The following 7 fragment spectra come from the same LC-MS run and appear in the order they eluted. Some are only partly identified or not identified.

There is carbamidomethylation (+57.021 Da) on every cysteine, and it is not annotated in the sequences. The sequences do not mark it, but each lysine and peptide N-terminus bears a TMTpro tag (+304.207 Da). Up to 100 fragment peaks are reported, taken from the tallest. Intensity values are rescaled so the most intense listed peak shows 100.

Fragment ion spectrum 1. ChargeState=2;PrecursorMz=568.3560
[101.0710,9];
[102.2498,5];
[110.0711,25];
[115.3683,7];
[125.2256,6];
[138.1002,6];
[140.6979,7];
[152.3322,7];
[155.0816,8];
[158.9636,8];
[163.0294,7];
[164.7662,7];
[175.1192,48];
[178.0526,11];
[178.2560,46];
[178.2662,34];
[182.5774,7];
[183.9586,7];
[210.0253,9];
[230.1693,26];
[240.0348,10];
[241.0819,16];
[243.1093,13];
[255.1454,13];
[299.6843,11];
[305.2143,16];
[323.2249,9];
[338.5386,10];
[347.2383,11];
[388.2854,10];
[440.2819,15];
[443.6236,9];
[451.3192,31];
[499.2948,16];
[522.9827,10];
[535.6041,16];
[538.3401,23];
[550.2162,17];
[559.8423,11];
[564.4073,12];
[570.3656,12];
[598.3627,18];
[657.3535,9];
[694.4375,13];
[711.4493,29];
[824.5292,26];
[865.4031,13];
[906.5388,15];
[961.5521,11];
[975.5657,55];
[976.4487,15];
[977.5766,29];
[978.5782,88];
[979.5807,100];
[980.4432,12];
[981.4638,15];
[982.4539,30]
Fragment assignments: y(1) at 175.12, y(4) at 538.34, b(2) at 499.29, b(3) at 598.36, b(4) at 711.45, b(5) at 824.53, a(3) at 570.37, precursor-17^2+ at 559.84, Imm-H at 110.07, tag ion at 305.21
Hits:
- GHVLLHR | tentative, 55%
Precursor neutral mass: 1134.697 Da

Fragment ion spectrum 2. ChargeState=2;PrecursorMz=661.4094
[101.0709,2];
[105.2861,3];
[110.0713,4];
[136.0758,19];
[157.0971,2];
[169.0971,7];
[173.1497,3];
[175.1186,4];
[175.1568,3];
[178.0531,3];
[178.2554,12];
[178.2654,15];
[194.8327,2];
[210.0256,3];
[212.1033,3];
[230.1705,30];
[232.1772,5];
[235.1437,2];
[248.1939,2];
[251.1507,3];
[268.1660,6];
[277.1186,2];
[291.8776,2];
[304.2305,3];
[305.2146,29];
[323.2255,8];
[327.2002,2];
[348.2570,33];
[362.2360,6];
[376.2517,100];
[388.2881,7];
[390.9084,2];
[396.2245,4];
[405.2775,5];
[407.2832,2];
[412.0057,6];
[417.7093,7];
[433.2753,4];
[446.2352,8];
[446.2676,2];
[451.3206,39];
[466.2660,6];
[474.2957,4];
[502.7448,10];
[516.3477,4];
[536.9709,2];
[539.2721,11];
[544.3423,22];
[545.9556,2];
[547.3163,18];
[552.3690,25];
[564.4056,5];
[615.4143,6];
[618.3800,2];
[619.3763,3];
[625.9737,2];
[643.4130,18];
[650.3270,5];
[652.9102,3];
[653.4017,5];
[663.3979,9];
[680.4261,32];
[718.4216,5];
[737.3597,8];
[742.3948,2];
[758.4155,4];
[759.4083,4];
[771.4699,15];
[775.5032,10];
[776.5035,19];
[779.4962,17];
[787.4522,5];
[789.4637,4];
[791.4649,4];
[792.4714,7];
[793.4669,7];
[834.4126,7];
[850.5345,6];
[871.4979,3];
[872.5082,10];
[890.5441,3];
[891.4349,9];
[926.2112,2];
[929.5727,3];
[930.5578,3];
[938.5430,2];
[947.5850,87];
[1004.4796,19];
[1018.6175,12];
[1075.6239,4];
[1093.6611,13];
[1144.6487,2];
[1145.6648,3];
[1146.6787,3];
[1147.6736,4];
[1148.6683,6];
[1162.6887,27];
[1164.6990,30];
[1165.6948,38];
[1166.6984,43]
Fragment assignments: nothing assigned
Hits: not identified
Precursor neutral mass: 1320.804 Da

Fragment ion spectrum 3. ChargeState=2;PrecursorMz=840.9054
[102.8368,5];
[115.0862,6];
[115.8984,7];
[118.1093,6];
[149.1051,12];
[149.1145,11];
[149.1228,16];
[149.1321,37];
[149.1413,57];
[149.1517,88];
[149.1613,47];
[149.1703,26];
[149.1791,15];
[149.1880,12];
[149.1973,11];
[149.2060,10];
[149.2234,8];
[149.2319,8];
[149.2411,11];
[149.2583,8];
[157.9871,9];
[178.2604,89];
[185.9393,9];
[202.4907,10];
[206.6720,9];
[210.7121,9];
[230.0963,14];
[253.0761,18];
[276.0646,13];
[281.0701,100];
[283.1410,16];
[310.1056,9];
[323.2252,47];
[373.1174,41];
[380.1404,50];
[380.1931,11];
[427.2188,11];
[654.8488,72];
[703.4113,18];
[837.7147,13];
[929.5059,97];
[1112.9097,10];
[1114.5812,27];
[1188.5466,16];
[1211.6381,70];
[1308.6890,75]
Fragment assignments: nothing assigned
Hits: unknown
Precursor neutral mass: 1679.796 Da

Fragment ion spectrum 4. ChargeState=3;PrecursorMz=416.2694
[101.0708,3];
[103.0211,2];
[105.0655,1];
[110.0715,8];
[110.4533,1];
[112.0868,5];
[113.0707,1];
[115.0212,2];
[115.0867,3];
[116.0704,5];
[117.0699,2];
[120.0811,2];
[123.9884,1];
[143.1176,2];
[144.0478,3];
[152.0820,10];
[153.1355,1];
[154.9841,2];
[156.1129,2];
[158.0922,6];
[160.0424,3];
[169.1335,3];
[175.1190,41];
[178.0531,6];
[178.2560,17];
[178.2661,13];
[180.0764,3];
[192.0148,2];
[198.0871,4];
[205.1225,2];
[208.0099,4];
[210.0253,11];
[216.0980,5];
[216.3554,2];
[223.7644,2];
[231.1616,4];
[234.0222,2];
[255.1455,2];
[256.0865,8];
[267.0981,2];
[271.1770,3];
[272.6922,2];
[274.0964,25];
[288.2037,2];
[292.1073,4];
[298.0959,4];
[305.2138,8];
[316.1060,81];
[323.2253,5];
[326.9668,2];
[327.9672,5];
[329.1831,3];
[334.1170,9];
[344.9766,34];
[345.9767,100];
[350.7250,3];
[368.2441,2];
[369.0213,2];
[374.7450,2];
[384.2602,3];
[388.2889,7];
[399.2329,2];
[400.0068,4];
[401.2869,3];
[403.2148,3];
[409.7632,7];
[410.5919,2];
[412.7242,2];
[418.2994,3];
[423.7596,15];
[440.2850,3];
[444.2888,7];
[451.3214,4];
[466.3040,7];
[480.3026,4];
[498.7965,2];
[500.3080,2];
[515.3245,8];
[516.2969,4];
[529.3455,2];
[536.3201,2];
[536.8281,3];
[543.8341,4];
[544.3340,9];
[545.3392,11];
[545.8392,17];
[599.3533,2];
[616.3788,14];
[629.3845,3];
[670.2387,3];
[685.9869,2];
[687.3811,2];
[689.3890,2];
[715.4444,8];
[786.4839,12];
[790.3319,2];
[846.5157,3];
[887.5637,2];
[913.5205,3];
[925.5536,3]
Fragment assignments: y(1) at 175.12, y(2) at 288.20, y(3) at 401.29, y(4) at 529.35, y(5) at 616.38, y(6) at 715.44, y(7) at 786.48, b(1)^2+ at 231.16, b(5) at 846.52, b(5)^2+ at 423.76, b(6)^2+ at 480.30, y(1)-17 at 158.09, y(2)-17 at 271.18, y(3)-17 at 384.26, y(5)-17 at 599.35, b(2)-17 at 515.32, b(4)-18^2+ at 350.73, precursor-17^3+ at 410.59, Imm-Q at 101.07, Imm-R-17 at 112.09, tag ion at 305.21
Hits:
- RAVSQLIR | confident, 98%
Backbone bonds with an ion: 7 of 7
Precursor neutral mass: 1245.786 Da

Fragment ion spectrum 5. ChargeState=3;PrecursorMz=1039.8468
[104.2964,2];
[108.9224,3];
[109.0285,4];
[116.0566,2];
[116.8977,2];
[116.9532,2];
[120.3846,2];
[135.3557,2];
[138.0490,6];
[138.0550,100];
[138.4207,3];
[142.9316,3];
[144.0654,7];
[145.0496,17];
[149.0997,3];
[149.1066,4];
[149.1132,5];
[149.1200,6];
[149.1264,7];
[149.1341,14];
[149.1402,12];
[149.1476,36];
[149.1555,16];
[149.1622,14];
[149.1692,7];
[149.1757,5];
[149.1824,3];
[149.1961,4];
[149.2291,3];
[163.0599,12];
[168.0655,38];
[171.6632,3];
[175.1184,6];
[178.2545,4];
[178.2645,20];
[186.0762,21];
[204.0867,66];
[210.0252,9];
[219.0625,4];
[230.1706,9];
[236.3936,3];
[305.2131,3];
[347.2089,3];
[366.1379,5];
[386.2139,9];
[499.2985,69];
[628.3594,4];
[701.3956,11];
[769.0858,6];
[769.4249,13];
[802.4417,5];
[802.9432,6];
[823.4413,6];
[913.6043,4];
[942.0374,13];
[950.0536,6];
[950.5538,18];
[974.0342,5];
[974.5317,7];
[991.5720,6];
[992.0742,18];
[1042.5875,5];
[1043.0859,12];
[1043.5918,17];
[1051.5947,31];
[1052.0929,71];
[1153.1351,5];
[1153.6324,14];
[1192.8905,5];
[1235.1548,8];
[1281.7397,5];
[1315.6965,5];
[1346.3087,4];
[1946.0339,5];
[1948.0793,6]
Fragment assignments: nothing assigned
Hits: no confident match
Precursor neutral mass: 3116.519 Da

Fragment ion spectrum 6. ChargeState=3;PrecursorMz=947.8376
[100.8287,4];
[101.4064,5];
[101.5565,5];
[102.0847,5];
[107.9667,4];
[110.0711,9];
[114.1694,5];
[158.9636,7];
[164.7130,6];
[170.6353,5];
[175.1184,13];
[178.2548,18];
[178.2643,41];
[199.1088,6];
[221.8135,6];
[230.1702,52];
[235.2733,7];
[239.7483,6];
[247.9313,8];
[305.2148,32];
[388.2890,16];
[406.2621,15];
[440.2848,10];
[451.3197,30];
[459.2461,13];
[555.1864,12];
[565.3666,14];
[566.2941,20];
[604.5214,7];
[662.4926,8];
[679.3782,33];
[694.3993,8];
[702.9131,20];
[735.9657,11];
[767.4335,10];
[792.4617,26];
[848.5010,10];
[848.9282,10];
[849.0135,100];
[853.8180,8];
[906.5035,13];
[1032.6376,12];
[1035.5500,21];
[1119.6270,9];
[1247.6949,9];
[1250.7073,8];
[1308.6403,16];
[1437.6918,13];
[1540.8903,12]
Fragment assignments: nothing assigned
Hits: unassigned
Precursor neutral mass: 2840.491 Da

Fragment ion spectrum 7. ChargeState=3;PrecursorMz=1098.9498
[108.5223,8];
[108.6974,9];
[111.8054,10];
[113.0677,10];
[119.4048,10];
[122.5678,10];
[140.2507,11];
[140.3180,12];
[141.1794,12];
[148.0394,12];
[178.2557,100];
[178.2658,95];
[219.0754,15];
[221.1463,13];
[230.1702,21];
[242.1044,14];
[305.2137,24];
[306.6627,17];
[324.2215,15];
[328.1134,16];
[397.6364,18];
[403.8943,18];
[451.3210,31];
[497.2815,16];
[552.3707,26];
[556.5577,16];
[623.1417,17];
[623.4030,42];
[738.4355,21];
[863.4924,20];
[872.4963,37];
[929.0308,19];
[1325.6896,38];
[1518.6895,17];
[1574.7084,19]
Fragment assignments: y(1) at 451.32, y(2) at 552.37, y(3) at 623.40, y(4) at 738.44, y(9) at 1325.69, b(10)^2+ at 872.50, b(11)^2+ at 929.03, b(10)-18^2+ at 863.49, internal PDD at 328.11, tag ion at 305.21
Hits:
- LLDYSDKQATLIPDDLFDATK | fairly confident, 90%
Backbone bonds with an ion: 7 of 20
Precursor neutral mass: 3293.828 Da

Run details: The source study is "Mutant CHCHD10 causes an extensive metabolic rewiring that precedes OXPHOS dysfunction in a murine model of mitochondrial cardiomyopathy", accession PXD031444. Species of origin: Mus musculus. Digestion was done with trypsin. Recorded with HCD fragmentation (instrument: Orbitrap Fusion Lumos).